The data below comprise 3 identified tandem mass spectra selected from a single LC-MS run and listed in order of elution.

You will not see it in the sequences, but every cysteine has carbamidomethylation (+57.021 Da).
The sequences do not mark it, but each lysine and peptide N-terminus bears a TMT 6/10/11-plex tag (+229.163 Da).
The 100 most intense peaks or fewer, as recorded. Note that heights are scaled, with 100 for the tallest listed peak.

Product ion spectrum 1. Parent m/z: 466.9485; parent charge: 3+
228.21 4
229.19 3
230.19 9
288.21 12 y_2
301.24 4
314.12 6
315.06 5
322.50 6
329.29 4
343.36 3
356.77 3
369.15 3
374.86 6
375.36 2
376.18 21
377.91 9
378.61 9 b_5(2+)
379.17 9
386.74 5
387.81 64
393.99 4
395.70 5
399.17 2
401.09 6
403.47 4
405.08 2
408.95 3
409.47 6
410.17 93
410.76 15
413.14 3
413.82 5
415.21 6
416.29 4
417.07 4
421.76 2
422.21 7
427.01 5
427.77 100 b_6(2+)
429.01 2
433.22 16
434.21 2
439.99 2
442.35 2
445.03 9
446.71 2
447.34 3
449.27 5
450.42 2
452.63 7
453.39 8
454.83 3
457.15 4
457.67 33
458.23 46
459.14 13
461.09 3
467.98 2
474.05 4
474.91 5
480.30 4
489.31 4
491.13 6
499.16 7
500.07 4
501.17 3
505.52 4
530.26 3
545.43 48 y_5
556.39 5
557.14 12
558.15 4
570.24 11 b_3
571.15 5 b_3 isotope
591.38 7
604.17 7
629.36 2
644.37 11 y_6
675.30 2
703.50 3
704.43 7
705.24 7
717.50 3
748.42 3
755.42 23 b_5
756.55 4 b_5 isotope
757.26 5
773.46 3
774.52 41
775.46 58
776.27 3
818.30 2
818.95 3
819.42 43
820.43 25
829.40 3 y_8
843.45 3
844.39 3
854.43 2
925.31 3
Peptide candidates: {"QVIGQVAADLR": "90%"}
Calculated mass: 1397.8194 Da | Source protein: Large ribosomal subunit protein uL6 (rplF, P0AG57) | Neutral mass: 1397.824 Da

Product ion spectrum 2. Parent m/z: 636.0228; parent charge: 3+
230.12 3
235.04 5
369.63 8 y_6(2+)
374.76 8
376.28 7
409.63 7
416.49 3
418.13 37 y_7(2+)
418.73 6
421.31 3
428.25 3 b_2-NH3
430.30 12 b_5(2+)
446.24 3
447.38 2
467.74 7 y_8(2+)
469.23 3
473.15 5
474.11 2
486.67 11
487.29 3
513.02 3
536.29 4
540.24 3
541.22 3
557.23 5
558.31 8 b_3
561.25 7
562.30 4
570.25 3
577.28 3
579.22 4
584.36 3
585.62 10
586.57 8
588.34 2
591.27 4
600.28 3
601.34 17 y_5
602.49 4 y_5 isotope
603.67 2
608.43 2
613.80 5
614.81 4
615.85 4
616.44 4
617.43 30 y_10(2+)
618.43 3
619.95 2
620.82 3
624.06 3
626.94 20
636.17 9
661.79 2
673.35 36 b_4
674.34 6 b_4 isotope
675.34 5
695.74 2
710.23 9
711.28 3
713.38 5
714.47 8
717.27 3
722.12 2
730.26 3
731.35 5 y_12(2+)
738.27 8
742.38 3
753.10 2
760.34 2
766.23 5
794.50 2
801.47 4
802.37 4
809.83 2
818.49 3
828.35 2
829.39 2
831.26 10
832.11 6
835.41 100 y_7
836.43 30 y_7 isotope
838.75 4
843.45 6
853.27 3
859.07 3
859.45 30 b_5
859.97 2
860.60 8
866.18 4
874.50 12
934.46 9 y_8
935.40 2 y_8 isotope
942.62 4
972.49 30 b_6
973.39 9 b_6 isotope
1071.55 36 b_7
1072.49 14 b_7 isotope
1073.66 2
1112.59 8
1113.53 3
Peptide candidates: {"SQLDWLVPHQANLR": "99%"}
Calculated mass: 1905.0424 Da | Source protein: Beta-ketoacyl-[acyl-carrier-protein] synthase III (fabH, P0A6R2) | Neutral mass: 1905.047 Da

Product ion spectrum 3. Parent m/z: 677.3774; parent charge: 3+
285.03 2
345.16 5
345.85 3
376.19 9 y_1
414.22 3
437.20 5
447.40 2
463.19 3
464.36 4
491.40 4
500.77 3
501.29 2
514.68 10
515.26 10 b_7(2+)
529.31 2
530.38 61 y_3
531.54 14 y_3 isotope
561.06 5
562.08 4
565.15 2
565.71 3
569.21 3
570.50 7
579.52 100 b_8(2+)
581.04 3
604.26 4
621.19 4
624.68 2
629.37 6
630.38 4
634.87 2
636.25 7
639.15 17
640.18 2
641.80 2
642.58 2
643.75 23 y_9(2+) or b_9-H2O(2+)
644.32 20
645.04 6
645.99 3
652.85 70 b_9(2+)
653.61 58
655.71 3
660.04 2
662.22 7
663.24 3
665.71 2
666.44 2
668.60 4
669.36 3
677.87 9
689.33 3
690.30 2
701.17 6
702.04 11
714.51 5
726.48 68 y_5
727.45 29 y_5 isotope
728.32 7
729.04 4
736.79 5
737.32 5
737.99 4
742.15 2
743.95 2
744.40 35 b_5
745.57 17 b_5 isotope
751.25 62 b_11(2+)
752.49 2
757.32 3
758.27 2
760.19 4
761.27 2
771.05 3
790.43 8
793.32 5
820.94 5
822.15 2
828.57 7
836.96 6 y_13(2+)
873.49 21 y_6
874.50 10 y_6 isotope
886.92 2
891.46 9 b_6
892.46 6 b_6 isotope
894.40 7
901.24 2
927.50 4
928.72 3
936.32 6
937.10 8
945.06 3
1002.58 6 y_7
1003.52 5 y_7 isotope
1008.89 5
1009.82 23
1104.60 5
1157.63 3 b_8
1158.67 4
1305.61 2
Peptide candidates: {"QSALDFHEFPVPGK": "99%"}
Calculated mass: 2029.1039 Da | Source protein: NADP-dependent malic enzyme (maeB, P76558) | Neutral mass: 2029.110 Da

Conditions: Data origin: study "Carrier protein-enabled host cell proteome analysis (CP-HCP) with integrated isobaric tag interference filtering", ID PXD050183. Species sampled: Escherichia coli. Protease used: trypsin. MS2 spectra: CID, acquired on Orbitrap Fusion. Fragments were measured at unit resolution, so match them within 0.5 m/z.